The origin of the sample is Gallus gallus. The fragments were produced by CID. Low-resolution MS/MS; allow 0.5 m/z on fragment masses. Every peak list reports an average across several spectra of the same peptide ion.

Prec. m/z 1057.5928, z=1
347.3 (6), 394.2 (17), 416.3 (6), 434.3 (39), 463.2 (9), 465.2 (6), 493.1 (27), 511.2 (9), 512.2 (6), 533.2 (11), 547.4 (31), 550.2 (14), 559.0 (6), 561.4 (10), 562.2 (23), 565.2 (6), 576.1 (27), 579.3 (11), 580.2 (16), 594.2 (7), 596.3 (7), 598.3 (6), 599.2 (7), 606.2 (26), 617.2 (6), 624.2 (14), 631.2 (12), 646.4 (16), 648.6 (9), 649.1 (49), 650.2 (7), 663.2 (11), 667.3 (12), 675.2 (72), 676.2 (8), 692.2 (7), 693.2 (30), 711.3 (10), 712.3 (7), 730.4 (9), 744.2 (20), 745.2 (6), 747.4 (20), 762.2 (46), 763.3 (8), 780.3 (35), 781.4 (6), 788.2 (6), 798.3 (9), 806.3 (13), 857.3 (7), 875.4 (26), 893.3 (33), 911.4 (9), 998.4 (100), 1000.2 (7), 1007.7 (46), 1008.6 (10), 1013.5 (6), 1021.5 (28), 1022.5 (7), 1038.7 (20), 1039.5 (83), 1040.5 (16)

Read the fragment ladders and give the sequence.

For precursor m/z 1057.5928 and charge 1+: neutral mass 1056.586 Da.

In the y series, reading runs from the C-terminus and begins at water plus a proton (19.018):
y ion 434.3: +415.3 = a gap that this step does not resolve
y ion 547.4: +113.1 = L/I
y ion 646.4: +99.0 = V
y ion 747.4: +101.0 = T
Last y -> MH+ (whole peptide): 310.2 = a gap consistent with F + Y, or M(+15.99) + Y

From a start of one proton (1.007), the b ions read from the N-terminal end:
b ion 511.2: +510.2 = a gap that this step does not resolve
b ion 624.2: +113.0 = L/I
b ion 711.3: +87.1 = S
b ion 798.3: +87.0 = S
b ion 911.4: +113.1 = L/I
From the last b ion up to MH+ less water: 128.2 = K/Q

That gives [310.2]TVLSSL(K/Q); these steps do not settle the rest. L stands for leucine or isoleucine, which have the same mass.

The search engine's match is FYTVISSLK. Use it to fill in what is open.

The gap of 310.2 is FY, calculated 310.132.
The peptide's calculated mass is 1056.586 Da.

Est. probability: 99%
Assigned peaks: 434.3 (y4); 511.2 (b4); 547.4 (y5); 606.2 (b5-H2O); 624.2 (b5); 646.4 (y6); 693.2 (b6-H2O); 711.3 (b6); 747.4 (y7); 780.3 (b7-H2O); 781.4 (b7-H2O iso1); 798.3 (b7); 893.3 (b8-H2O); 911.4 (b8); 1039.5 (precursor-H2O)